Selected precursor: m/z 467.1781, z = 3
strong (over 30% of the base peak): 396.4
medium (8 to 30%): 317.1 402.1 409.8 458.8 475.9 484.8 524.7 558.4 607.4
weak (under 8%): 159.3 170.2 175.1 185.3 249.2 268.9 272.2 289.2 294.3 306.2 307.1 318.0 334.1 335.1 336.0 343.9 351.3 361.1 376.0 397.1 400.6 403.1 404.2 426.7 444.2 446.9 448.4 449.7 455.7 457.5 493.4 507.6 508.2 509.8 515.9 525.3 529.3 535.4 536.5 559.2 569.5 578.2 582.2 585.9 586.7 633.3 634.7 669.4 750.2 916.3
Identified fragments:
y(1)+	175.1
y(3)++	185.3
y(2)+	272.2
a(2)+	306.2
y(5)++	317.1
b(2)+	334.1
y(3)-H2O+	351.3
y(8)-H3PO4++	484.8
b(8)-H3PO4++	515.9
y(8)-H2O++	524.7
y(5)-H3PO4+	535.4
y(5)-H3PO4+ isotope	536.5
y(9)-H3PO4++	558.4
y(9)++	607.4
y(5)+	633.3
b(5)-H3PO4+	669.4
Best hit: WFEHS(ph)PS(ph)PPR, 0.99
Mods: phosphorylation on S5 and phosphorylation on S7
Elemental formula: C58H80N16O21P2
Precursor mass error: -2.5 ppm
Backbone bonds with an ion: 6 of 9
Neutral mass: 1398.512 Da
Order taken from the database: E3-S5, P6-S7

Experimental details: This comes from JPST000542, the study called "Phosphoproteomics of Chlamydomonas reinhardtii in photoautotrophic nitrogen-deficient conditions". Phosphopeptide-enriched digests of Chlamydomonas cells analysed by LC-MS/MS on an LTQ Orbitrap. Sample details: organism: Chlamydomonas reinhardtii; material: cells; genotype: tar1-1 mutant; medium: photoautotrophic, nitrogen-deficient, air with 5% CO2. Proteins were subjected to digestion with trypsin. MS/MS acquired on LTQ Orbitrap. Low-resolution MS/MS; allow 0.5 m/z on fragment masses.